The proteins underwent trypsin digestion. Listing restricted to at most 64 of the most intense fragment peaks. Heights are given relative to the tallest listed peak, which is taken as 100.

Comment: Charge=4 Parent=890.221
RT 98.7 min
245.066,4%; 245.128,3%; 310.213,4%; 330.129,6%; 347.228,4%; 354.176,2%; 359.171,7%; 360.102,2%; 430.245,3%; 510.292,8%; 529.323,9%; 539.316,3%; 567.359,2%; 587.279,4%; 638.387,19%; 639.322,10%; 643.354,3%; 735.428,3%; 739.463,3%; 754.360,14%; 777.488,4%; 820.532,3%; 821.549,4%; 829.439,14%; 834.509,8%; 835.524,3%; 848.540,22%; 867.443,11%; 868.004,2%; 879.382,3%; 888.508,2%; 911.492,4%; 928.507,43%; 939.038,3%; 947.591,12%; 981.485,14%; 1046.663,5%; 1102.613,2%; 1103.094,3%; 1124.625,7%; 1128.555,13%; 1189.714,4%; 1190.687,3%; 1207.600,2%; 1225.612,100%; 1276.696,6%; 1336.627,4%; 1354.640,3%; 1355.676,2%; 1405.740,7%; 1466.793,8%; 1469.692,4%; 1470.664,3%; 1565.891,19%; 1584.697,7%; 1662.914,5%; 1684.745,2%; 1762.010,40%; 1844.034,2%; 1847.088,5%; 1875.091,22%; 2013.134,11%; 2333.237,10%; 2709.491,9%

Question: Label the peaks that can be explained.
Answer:
347.228 y3
510.292 y4
754.360 y6
867.443 y7
981.485 y8
1128.555 y9
1225.612 y10
1354.640 y11
1469.692 y12
1584.697 y13
430.245 b4
529.323 b5
643.354 b6
829.439 b7
928.507 b8
1124.625 b10
1466.793 b13
1565.891 b14
1662.914 b15
1762.010 b16
1875.091 b17
1102.613 b20^2+
2333.237 b21
1207.600 y10-18
1336.627 y11-18
911.492 b8-17
1847.088 a17
245.128 PF internal
310.213 PVI internal
330.129 VDD internal
359.171 PFN internal
360.102 DDE internal
539.316 PVKVD internal
587.279 PFNLD internal
638.387 PVKVDV internal

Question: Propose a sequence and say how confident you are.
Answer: KMAVVNWVPVKVDVPVIVDDEPFNLDEYLSK
ID confidence: near certain, 99%

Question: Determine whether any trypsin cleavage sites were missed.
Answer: Uncut after K1 and K11; total 2.

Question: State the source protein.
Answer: Ubiquitin carboxyl-terminal hydrolase (SMACR_09023, A0A8S8ZXH7), residues 533 to 563.

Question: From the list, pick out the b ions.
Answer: b4, b5, b6, b7, b8, b10, b13, b14, b15, b16, b17, b20 and b21.

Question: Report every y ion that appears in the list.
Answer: y3, y4, y6, y7, y8, y9, y10, y11, y12 and y13.